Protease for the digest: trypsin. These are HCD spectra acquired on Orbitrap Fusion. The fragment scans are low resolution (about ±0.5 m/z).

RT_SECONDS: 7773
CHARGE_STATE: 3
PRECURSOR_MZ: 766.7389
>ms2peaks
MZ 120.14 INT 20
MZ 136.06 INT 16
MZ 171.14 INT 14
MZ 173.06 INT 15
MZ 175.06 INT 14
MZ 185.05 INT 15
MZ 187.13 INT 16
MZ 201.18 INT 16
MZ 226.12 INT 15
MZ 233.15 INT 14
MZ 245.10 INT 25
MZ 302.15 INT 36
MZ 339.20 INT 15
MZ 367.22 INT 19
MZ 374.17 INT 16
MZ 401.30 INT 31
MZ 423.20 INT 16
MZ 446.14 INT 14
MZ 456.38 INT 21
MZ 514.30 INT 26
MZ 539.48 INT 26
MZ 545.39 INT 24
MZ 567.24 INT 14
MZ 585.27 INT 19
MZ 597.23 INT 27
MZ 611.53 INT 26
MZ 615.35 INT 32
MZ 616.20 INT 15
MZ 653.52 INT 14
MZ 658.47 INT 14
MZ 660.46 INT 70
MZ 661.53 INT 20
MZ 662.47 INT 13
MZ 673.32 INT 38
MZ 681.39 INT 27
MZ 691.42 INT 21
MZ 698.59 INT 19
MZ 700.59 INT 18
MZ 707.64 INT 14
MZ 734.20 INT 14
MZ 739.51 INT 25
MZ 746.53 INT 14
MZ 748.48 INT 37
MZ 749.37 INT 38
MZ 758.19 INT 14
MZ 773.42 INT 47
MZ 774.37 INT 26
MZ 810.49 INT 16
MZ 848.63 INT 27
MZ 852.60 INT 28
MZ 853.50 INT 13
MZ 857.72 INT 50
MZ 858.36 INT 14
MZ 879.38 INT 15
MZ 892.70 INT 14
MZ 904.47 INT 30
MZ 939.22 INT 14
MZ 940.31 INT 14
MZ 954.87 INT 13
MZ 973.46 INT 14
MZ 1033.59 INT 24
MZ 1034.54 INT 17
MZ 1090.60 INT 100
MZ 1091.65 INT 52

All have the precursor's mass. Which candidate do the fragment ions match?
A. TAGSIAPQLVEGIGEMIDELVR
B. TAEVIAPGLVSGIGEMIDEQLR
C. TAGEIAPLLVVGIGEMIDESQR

Selected: B, TAEVIAPGLVSGIGEMIDEQLR. Tally of matched b and y ions: 3 for A, 16 for B and 4 for C.

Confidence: very high
Interpreted peaks:
| m/z | ion |
|---|---|
| 175.06 | y1 |
| 302.15 | b3 |
| 401.30 | b4 |
| 514.30 | b5 |
| 539.48 | b12-H2O++ |
| 545.39 | y4 |
| 660.46 | y5 |
| 661.53 | y5 13C |
| 739.51 | b8 |
| 773.42 | y6 |
| 774.37 | y6 13C |
| 852.60 | b9 |
| 853.50 | b9 13C |
| 857.72 | y16++ |
| 904.47 | y7 |
| 1033.59 | y8 |
| 1034.54 | y8 13C |
| 1090.60 | y9 |
| 1091.65 | y9 13C |